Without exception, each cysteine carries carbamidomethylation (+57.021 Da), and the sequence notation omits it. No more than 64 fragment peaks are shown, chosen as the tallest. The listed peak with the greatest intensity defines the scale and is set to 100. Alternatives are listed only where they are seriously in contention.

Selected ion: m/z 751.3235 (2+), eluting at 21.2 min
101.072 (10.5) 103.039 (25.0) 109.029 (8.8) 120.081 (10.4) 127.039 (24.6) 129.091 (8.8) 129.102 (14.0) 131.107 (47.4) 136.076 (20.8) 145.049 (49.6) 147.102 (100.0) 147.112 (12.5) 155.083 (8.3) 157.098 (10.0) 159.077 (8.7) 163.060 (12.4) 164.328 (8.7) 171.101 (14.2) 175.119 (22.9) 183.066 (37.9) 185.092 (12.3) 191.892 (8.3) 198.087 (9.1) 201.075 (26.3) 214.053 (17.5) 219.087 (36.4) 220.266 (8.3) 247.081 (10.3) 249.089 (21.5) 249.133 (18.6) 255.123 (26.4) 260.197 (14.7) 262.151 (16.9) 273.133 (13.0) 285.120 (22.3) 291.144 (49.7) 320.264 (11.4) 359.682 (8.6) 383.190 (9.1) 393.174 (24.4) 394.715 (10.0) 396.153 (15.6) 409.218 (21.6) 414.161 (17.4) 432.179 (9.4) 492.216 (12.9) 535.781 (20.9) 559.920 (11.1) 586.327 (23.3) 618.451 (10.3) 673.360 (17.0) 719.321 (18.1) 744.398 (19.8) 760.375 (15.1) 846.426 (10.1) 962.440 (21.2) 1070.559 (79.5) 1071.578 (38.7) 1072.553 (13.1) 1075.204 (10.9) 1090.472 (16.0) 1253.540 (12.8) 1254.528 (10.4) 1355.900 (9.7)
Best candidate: TM[Oxidation]YQSDHVDFSR, probability 0.90
Mods: oxidation on M2; Theoretical neutral mass: 1500.6303 Da; Mass error: +1.4 ppm; Intensity explained: 17%; Organism: Chlamydomonas reinhardtii; Measured neutral mass: 1500.632 Da; Order not fixed by the main ion series: T1-M2, S5-D6, H7-D9
Peaks accounted for:
y1	175.119
y3	409.218
b2	249.089
y8	962.440
immonium Y	136.076
precursor-CH4SO++	719.321
y2	262.151
y9	1090.472
y6	760.375
y10	1253.540
b2-CH4SO	185.092
immonium Q	101.072
immonium F	120.081

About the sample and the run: Sample source (organism): Chlamydomonas reinhardtii. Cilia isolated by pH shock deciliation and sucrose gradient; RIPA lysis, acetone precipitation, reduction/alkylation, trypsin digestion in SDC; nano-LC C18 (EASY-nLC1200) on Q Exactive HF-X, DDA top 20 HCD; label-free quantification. Recorded for this sample: strain: 21gr (CC-1690, mt+); genotype: wild type; material: cilia. Proteolysis: trypsin. Fragmented using HCD.